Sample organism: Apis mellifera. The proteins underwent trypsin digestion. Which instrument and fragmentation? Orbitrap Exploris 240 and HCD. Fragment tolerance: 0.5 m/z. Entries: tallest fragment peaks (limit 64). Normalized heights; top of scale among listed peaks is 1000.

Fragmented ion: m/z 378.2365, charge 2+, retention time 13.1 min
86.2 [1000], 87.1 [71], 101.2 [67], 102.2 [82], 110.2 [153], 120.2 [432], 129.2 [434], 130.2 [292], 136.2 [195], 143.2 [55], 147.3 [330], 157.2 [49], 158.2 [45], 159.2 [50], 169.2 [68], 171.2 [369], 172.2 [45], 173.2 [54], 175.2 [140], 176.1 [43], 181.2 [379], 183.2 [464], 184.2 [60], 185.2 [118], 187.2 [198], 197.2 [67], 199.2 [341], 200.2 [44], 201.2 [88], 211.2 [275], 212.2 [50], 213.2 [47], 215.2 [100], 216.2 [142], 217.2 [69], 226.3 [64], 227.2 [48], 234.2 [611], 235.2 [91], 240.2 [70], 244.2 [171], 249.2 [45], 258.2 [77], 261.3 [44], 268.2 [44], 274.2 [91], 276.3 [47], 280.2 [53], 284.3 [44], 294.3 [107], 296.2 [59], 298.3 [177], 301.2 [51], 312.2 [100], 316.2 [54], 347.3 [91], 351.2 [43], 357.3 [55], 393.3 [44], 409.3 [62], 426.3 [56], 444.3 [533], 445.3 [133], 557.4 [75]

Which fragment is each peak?
imm(L/I) 86.2
y1-H2O+ 129.2
y1+ 147.3
a2+ 171.2
b2-H2O+ 181.2
b2+ 199.2
y2-H2O+ 216.2
y2+ 234.2
a3+ 284.3
b3-H2O+ 294.3
b3+ 312.2
y3+ 347.3
b4+ 409.3
y4-H2O+ 426.3
y4+ 444.3
y4+ 13C 445.3
y5+ 557.4

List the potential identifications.
1. PTIPISK 0.98

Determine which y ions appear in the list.
y1, y2, y3, y4 and y5.